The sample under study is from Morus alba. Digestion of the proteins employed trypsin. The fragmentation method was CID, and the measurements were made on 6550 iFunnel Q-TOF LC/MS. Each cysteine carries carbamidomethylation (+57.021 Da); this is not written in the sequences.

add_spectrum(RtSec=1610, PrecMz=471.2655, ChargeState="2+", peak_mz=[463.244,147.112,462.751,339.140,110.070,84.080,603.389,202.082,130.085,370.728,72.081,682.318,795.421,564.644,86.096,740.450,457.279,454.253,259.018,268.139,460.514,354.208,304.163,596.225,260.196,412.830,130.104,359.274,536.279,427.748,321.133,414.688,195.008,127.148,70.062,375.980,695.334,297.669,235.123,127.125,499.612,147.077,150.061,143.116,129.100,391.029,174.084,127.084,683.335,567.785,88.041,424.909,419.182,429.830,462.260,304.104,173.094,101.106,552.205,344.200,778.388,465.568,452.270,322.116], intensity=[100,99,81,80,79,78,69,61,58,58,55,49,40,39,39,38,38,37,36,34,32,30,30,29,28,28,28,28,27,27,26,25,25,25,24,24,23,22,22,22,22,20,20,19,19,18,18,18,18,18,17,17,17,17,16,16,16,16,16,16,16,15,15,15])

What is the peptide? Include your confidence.
SNHPFVIK (prob. 0.98)

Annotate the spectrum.
147.112 [y1]; 260.196 [y2]; 603.389 [y5]; 740.450 [y6]; 370.728 [y6++]; 427.748 [y7++]; 202.082 [b2]; 339.140 [b3]; 682.318 [b6]; 795.421 [b7]; 130.085 [y1-NH3]; 321.133 [b3-H2O]; 322.116 [b3-NH3]; 778.388 [b7-NH3]; 462.260 [parent-H2O++]; 462.751 [parent-NH3++]; 457.279 [int PFVI]; 70.062 [imm(P)]; 72.081 [imm(V)]; 84.080 [imm(K-NH3)]; 86.096 [imm(L/I)]; 101.106 [imm(K)]; 110.070 [imm(H)]

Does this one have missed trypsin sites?
The peptide contains none.

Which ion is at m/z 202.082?
The peak at m/z 202.082 is b2: the first 2 residues (SN), charge 1+.

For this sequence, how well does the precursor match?
Referenced to the computed m/z of 471.2638, the error is +3.6 ppm.

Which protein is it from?
Protein disulfide-isomerase (L484_013361, W9R743, Morus notabilis), residues 253 to 260.